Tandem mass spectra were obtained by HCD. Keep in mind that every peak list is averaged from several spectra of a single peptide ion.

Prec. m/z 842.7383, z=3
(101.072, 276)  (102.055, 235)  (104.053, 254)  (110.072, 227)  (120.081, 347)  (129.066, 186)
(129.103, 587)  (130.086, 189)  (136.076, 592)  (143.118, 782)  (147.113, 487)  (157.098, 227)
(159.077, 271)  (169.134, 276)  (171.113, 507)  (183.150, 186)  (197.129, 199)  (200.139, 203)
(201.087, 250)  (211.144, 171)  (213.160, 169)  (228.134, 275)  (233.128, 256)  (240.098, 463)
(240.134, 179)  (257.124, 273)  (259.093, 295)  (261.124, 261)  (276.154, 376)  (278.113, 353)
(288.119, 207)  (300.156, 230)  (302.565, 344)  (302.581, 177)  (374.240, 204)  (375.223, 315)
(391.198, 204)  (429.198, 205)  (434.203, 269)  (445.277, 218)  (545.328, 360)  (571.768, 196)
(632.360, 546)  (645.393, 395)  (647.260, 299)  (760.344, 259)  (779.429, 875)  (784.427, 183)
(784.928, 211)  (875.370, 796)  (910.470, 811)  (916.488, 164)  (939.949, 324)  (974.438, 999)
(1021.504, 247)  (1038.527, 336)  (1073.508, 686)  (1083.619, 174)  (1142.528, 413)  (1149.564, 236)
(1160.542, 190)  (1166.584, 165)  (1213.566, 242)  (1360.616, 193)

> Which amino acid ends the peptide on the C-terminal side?
Lysine (K).

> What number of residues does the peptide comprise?
Its length is 22 residues.

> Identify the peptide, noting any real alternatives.
AMTY(+43.01)HLDVVSAEQQMFSGLVEK
Match probability: 99%

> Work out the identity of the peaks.
y1 (147.11), y2 (276.15), y3 (375.22), y5 (545.33), y6 (632.36), y7 (779.43), y8 (910.47), y9 (1038.53), y10 (1166.58), b5 (647.26), b6 (760.34), b7 (875.37), b8 (974.44), b9 (1073.51), b10 (1160.54), b12 (1360.62), y1-H2O (129.10), y1-NH3 (130.09), y9-NH3 (1021.50), y10-NH3 (1149.56), b10-H2O (1142.53), b10-H2O++ (571.77), b11-H2O (1213.57), internal GL-CO (143.12), internal SA (159.08), internal GL (171.11), internal AE (201.09), internal LV (213.16), internal QQ (257.12), internal SAE (288.12), Q immonium (101.07), E immonium (102.06), M immonium (104.05), H immonium (110.07), F immonium (120.08), Y immonium (136.08)

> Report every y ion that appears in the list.
y1, y2, y3, y5, y6, y7, y8, y9 and y10.

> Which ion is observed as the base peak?
At m/z 974.438 the ion is b8, which denotes the first 8 residues (AMTYHLDV), charge 1+.